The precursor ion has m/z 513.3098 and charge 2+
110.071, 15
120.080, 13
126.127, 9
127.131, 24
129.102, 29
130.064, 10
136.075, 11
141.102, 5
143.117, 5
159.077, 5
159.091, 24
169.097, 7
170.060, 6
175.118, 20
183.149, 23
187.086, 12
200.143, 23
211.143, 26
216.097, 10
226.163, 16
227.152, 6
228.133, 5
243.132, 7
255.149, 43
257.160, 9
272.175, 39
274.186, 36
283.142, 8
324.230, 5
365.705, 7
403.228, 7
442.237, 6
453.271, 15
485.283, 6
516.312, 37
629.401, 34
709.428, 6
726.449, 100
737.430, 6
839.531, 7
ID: WLPLLEVR
How sure: 99%
Calculated monoisotopic mass: 1024.6070 Da
Precursor mass error: -1.9 ppm
Cleavages seen: 7 of 7
Source protein: ROK family protein (KCV87_12905, A0AA45R6M6)
Position in protein: 217-224
Taxon: Actinosynnema pretiosum
Stretches of unproven order: none
Peak labels: 159.091 is W immonium, 175.118 is y1, 183.149 is internal LP-CO, 211.143 is internal LP, 243.132 is internal LE, 257.160 is y2-NH3, 272.175 is a2, 274.186 is y2, 324.230 is internal LPL, 403.228 is y3, 453.271 is internal PLLE, 516.312 is y4, 629.401 is y5, 709.428 is y6-NH3, 726.449 is y6, 839.531 is y7

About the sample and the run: Derived from Actinosynnema pretiosum. Mycelial lysate incubated with probe, UV 365 nm crosslinking, click to biotin-azide, streptavidin enrichment, on-bead trypsin digestion, TMT 126 (dead-YNE) / 127 (QG-YNE) labelling; nanoLC PepMap C18, Orbitrap Fusion Lumos. Sample details: strain: ATCC 31280; material: mycelium cell lysate; genotype: wild type; extract: photoaffinity probe pull-down, streptavidin enrichment; tmt mix: dead-YNE control probe (126) and QG-YNE AP-3 probe (127). The enzyme used for digestion was trypsin. Which instrument and fragmentation? Orbitrap Fusion Lumos and HCD.